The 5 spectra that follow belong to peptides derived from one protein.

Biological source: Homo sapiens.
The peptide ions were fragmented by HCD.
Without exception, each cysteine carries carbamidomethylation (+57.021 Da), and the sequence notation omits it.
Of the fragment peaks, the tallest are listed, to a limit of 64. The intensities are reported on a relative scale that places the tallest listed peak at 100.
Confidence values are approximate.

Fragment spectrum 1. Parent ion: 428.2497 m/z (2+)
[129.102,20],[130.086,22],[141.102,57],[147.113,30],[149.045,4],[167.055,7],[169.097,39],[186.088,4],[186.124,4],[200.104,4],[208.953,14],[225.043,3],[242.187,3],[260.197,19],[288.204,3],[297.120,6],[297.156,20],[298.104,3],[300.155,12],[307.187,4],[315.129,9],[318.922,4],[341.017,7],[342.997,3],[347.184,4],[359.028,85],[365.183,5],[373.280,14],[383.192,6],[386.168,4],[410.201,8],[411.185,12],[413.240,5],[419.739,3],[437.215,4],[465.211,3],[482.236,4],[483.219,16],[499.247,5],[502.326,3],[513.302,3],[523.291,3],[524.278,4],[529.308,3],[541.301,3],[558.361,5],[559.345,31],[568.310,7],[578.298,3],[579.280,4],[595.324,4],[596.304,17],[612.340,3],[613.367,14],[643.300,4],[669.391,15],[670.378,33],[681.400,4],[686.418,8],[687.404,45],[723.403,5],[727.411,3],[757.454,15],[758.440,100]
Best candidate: PAQGQ(deam)LLK (99%)
Peak identities: y7 (758.440); a2 (141.102); y6 (687.404); b2 (169.097); y6-NH3 (670.378); y5 (559.345); y1 (147.113); y1-NH3 (130.086); b3 (297.156); y1-H2O (129.102); y2 (260.197); b6 (596.304); b5 (483.219); y3 (373.280); GQ(deam)L internal (300.155); QGQ(deam) internal (315.129); a6 (568.310); GQ(deam)LL internal (413.240); QG internal (186.088); AQGQ(deam) internal (386.168); AQ internal (200.104); b6-NH3 (579.280); b6-H2O (578.298); y4 (502.326); b5-H2O (465.211); y2-H2O (242.187); p-NH3++ (419.739)

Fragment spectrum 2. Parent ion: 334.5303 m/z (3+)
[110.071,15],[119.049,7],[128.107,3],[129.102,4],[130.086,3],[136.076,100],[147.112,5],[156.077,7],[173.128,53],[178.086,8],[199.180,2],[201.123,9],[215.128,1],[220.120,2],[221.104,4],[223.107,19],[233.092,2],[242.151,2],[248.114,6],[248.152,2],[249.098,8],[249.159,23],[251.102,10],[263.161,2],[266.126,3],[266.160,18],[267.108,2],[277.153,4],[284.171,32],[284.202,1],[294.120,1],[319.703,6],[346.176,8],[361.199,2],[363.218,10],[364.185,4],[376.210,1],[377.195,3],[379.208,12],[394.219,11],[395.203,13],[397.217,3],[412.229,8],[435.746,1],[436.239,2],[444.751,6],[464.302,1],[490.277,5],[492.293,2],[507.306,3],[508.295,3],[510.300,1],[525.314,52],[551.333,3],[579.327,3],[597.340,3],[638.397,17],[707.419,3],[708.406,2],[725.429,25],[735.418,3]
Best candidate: LYSILQHK (99%)
Peak identities: Y immonium (136.076); SI-CO internal (173.128); y4 (525.314); y2 (284.171); y6 (725.429); a2 (249.159); YS-CO internal (223.107); y2-H2O (266.160); y5 (638.397); H immonium (110.071); y3-NH3 (395.203); LQH internal (379.208); y3-H2O (394.219); YS internal (251.102); y6++ (363.218); SI internal (201.123); b3-H2O (346.176); y3 (412.229); y7++ (444.751); y5++ (319.703); y1 (147.112); y1-H2O (129.102); b2 (277.153); b3 (364.185); y1-NH3 (130.086); QH internal (266.126); y4-H2O (507.306); y6-H2O (707.419); ILQH internal (492.293); YS-H2O internal (233.092); y4++ (263.161); y7-NH3++ (436.239); LQ internal (242.151); y6-NH3 (708.406); y7-H2O++ (435.746)

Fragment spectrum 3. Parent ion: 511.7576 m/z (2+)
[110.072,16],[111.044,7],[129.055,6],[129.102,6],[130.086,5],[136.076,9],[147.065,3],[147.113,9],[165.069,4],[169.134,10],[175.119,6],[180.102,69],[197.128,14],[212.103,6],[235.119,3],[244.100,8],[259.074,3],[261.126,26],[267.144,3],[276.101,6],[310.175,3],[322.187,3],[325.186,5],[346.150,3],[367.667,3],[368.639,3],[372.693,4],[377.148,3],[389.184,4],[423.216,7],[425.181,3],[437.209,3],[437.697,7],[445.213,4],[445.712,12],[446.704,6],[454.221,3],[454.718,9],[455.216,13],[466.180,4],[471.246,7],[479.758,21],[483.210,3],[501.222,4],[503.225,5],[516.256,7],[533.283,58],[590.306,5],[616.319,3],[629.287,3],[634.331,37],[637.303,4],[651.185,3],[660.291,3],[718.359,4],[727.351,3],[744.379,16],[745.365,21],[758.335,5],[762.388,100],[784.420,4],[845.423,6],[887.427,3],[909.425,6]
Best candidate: LM(ox)QTPNFR (99%)
Peak identities: y6 (762.388); y4 (533.283); y5 (634.331); b2 (261.126); p-CH4SO++ (479.758); y6-NH3 (745.365); y6-H2O (744.379); b2-CH4SO (197.128); y7++ (455.216); y4-NH3 (516.256); y7-CH4SO++ (423.216); M(ox)Q internal (276.101); y1 (175.119); PN internal (212.103); y7-CH4SO (845.423); y7-NH3++ (446.704); y7 (909.425); b3-CH4SO (325.186); b3 (389.184); y6-H2O++ (372.693); y5-H2O (616.319); M(ox)QT internal (377.148); y4++ (267.144); y2 (322.187)

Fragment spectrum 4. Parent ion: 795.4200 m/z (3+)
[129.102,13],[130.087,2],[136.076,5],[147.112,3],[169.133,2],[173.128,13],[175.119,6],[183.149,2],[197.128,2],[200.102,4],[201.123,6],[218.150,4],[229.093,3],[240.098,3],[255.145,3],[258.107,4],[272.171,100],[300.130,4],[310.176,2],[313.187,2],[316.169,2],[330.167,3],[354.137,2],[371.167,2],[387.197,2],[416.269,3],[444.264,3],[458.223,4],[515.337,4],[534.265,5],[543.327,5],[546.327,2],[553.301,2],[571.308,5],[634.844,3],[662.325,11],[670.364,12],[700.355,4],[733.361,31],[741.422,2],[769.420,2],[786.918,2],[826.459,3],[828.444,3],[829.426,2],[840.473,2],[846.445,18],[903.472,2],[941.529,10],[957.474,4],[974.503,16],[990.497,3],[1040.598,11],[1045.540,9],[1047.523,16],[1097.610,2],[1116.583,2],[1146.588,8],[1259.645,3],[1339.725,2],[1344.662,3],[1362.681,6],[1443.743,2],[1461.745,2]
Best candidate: NWGSAIAKIVGGNAAQLAQFDPR (99%)
Peak identities: y2 (272.171); y6 (733.361); y7 (846.445); y8 (974.503); b14++ (670.364); b10 (1040.598); y5 (662.325); b9 (941.529); y9 (1045.540); y1 (175.119); y4 (534.265); b7 (700.355); AQ internal (200.102); y8-NH3 (957.474); GGNA internal (300.130); y2-NH3 (255.145); b13++ (634.844); b8 (828.444); y13 (1344.662); GGN internal (229.093); b17++ (826.459); y3 (387.197); AQL internal (313.187); y10 (1116.583); b14 (1339.725); y7-NH3 (829.426); b11 (1097.610); y14 (1443.743)

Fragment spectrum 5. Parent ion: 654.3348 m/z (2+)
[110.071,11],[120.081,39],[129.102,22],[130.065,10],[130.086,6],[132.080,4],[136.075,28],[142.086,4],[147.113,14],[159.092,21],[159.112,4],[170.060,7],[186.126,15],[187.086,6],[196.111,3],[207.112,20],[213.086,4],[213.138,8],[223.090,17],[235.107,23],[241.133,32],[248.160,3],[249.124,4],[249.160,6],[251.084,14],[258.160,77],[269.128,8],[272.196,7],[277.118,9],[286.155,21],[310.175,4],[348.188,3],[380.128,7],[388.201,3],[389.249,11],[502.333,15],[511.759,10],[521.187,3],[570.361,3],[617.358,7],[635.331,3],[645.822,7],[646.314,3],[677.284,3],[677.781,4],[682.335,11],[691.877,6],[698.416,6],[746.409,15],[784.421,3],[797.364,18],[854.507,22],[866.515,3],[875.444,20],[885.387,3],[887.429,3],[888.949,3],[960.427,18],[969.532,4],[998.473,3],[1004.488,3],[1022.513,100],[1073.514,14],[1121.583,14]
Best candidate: WVFEEDIGGKK (99%)
Peak identities: y9 (1022.513); a2 (258.160); F immonium (120.081); y1-H2O (129.102); b2 (286.155); W immonium (159.092); y8 (875.444); y5 (502.333); y7 (746.409); y1 (147.113); y10 (1121.583); y4 (389.249); y9++ (511.759); FE internal (277.118); p-NH3++ (645.822); y6 (617.358); y1-NH3 (130.086); FE-CO internal (249.124); FEED internal (521.187)

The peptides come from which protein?
Glycerol-3-phosphate dehydrogenase [NAD(+)], cytoplasmic (GPD1, P21695).

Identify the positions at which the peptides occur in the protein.
NWGSAIAKIVGGNAAQLAQFDPR (13-35), WVFEEDIGGKK (39-49), PAQGQLLK (171-178), LMQTPNFR (180-187), LYSILQHK (306-313).

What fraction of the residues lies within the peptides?
The peptides cover 58 of the 349 residues, i.e. 17%.